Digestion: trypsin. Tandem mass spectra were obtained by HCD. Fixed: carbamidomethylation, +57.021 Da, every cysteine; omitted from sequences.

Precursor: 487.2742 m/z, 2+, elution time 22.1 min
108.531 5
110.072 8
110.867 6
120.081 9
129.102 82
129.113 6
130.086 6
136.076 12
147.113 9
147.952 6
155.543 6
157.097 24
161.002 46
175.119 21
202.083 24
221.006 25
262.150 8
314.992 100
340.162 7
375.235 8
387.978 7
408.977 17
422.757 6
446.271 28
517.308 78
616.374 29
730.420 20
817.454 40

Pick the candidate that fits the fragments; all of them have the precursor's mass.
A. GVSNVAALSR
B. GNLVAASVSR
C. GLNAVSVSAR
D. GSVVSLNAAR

The answer is GVSNVAALSR, option A. The number of matched b and y ions is 9 for A, 2 for B, 1 for C and 2 for D.

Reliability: 0.99
Fragment ions:
129.102,a_2
517.308,y_5
817.454,y_8
616.374,y_6
446.271,y_4
202.083,int SN
157.097,b_2
175.119,y_1
730.420,y_7
375.235,y_3
262.150,y_2
340.162,b_4-H2O
129.113,immonium R